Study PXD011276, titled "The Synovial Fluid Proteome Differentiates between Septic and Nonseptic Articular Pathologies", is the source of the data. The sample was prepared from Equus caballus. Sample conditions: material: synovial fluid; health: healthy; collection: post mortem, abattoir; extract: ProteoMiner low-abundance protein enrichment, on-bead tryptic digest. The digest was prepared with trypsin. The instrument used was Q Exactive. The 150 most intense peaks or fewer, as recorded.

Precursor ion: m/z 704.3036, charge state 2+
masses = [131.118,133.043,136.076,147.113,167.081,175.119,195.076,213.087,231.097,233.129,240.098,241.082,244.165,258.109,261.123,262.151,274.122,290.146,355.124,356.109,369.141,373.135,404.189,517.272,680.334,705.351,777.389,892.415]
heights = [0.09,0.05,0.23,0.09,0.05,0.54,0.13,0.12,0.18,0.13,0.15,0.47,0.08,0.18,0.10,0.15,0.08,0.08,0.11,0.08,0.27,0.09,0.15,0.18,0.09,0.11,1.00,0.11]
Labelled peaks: 175.119 y1+; 290.146 y2+; 404.189 y3+; 517.272 y4+; 680.334 y5+; 777.389 y6+; 892.415 y7+; 241.082 b2-H2O+; 369.141 b3-H2O+; 231.097 a2+; 213.087 int. DP; 233.129 int. PY-CO; 240.098 int. EQ-H2O; 258.109 int. EQ; 261.123 int. PY; 355.124 int. QED-H2O; 373.135 int. QED; 136.076 imm. Y
Candidate: EEQEDPYLNDR
Posterior probability: 95%
Calculated mass: 1406.5950 Da | Bonds covered: 7 of 10 | Organism: Equus caballus | Measured neutral mass: 1406.593 Da | Order not shown by the fragments: E1-E4